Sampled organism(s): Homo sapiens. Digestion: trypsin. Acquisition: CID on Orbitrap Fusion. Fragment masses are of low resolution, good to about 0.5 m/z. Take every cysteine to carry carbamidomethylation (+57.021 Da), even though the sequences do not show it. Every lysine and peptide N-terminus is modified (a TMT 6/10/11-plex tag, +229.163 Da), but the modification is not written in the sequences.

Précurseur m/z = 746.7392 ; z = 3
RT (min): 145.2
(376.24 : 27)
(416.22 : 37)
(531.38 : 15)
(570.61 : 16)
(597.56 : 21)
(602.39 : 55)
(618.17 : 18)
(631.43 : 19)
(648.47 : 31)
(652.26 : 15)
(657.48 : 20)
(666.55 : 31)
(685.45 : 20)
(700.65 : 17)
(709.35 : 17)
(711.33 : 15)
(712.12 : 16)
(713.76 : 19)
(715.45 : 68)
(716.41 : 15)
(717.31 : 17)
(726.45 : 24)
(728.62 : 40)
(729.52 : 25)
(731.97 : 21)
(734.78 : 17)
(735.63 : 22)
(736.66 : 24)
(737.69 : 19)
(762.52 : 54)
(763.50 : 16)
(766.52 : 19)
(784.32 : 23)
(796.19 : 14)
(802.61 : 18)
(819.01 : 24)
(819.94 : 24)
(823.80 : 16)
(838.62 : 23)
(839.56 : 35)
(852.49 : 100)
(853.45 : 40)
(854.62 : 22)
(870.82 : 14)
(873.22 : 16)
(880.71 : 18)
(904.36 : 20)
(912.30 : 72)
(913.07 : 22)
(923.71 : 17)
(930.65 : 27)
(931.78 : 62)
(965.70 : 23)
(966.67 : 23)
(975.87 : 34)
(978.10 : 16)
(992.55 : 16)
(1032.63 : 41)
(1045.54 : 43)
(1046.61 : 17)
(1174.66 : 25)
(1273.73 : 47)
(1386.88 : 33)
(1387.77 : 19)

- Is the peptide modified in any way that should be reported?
  No modification to report.

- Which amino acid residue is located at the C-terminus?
  Arginine, R.

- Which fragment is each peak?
  m/z 416.22: y3+ +QLR
m/z 531.38: y4+ +D
m/z 602.39: y5+ +A
m/z 715.45: y6+ +I
m/z 852.49: y7+ +H
m/z 965.70: y8+ +I
m/z 597.56: y10++ +EV
m/z 657.48: b4+
m/z 930.65: b6+ +SW
m/z 1045.54: b7+ +D
m/z 1174.66: b8+ +E
m/z 1273.73: b9+ +V
m/z 1386.88: b10+ +I
m/z 762.52: b11++ +H
m/z 819.01: b12++ +I
m/z 912.30: b14++ +AD
m/z 975.87: b15++ +Q
m/z 1032.63: b16++ +L
m/z 726.45: b5-H2O+
m/z 716.41: y6+ isotope
m/z 853.45: y7+ isotope
m/z 1046.61: b7+ isotope
m/z 1387.77: b10+ isotope

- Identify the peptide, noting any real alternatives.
    NLLSSWDEVIHIADQLR, confident, 99%

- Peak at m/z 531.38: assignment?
  Ion: y4+. m/z: 531.38. Corresponds to the last 4 residues (DQLR), charge 1+.